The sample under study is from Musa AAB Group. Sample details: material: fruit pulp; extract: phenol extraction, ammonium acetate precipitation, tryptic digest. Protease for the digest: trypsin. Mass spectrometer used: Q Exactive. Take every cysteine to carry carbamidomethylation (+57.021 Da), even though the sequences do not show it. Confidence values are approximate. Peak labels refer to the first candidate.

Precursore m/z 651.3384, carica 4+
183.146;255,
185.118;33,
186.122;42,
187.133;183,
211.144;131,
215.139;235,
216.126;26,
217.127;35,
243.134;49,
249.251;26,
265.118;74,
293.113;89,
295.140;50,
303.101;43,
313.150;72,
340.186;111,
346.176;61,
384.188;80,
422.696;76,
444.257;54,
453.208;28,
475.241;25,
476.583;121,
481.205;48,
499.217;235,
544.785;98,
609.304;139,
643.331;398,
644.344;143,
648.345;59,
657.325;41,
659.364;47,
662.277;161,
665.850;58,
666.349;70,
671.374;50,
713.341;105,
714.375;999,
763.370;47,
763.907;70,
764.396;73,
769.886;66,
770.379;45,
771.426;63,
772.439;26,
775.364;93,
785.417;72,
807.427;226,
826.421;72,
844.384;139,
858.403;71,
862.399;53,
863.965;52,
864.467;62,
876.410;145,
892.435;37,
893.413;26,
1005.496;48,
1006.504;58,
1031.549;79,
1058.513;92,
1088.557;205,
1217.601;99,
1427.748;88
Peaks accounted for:
211.144  internal PI
215.139  b2
243.134  internal IE
295.140  internal PSQ-H2O
313.150  internal PSQ
340.186  internal PIE
384.188  internal PSQA
475.241  y3
476.583  y12+++
499.217  internal PSQAD
544.785  y9++
609.304  y10++
643.331  y5
657.325  y11-NH3++
662.277  internal PSQADY
665.850  y11++
666.349  y11++ iso1
713.341  b7
714.375  y12++
763.907  y13++
764.396  y20+++
771.426  y6
807.427  y14++
858.403  b8-H2O
863.965  y15++
864.467  y15++ iso1
876.410  b8
1031.549  y8
1058.513  b10-H2O
1088.557  y9
1217.601  y10
1427.748  y12
Suggested sequence: LTPSQADYISVPIEGPYKPAHYR
Confidence: near certain
Mods: none
Calculated mass: 2601.3227 Da
Matched intensity: 68%
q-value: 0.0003